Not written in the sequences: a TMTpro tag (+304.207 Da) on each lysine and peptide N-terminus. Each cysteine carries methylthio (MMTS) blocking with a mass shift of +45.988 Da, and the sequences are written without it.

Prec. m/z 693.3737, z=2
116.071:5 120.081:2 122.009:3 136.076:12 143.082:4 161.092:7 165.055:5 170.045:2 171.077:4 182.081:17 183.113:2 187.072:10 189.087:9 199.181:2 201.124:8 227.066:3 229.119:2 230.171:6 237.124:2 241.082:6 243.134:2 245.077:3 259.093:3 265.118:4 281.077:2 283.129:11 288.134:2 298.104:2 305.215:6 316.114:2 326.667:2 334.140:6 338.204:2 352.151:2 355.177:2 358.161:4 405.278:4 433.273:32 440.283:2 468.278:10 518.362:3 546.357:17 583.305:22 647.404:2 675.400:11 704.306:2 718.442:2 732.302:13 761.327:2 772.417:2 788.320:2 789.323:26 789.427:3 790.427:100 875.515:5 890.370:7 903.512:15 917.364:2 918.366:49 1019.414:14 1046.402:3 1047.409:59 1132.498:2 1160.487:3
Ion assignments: 136.076 is Y immonium, 182.081 is y1, 265.118 is y2-18, 283.129 is y2, 305.215 is intact tag, 352.151 is y3-18, 358.161 is int(LED), 405.278 is a1, 433.273 is b1, 518.362 is a2, 546.357 is b2, 647.404 is a3, 675.400 is b3, 772.417 is b4-18, 790.427 is b4, 875.515 is a5, 903.512 is b5
Proposed peptide: QLEDILSTY
Chance of being right: 99%
Chemical formula: C56[13C]7H101N11[15N]2O21
Monoisotopic mass: 1384.7411 Da
Intensity explained: 42%
Bond coverage: 7 of 8
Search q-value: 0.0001
Protein match: Alpha-taxilin (TXLNA, P40222)
Residues: 78-86
Organism: Homo sapiens
Neutral mass: 1384.733 Da
Peptide ends: one end was not made by the enzyme
Residues the ladder does not order: L6-S7

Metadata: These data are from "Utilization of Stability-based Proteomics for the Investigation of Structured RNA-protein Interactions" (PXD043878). Taxon: Homo sapiens. Experimental condition: strain: LNCaP; material: nuclear lysate. Digested with trypsin. Data were collected with HCD fragmentation on Orbitrap Exploris 480.